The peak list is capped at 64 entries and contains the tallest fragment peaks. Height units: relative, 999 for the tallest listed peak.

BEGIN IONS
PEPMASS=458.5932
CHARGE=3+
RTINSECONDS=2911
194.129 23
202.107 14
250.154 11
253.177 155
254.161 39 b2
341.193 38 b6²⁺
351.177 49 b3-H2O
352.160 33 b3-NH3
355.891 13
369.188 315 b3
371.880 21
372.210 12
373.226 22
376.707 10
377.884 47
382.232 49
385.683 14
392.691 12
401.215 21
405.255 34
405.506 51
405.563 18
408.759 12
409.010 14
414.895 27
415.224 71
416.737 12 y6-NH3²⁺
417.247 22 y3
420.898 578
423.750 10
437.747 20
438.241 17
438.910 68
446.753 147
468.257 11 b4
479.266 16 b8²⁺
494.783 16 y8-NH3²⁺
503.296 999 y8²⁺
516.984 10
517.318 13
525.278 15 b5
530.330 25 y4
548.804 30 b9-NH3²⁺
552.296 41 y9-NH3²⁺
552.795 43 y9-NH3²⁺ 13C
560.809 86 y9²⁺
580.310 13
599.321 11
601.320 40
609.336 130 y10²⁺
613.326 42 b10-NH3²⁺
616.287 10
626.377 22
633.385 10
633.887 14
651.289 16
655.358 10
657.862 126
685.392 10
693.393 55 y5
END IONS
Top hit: RPDVGRYLREL
Reliability: very high
Modified residues: none
Molecular formula: C60H100N20O17
Mass error: +0.2 ppm
Explained intensity: 53%
Cleavages seen: 8 of 10
Protein match: Conserved oligomeric Golgi complex subunit 8 (COG8, Q96MW5)
Measured neutral mass: 1372.758 Da

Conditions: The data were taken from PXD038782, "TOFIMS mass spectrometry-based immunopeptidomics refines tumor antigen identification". The sample is from Homo sapiens. HLA class I and II immunoaffinity purification (W6/32, Tü39, L243); peptides analysed in technical replicates on nanoElute-timsTOF Pro in PASEF mode with CID, or on Ultimate 3000-Orbitrap Fusion Lumos with CID/HCD, 90 min gradient. The sample: extract: HLA ligand immunoaffinity purification; method: Orbitrap Fusion Lumos DDA. Which protease was used? None; the peptides were measured undigested. Fragmentation technique: CID.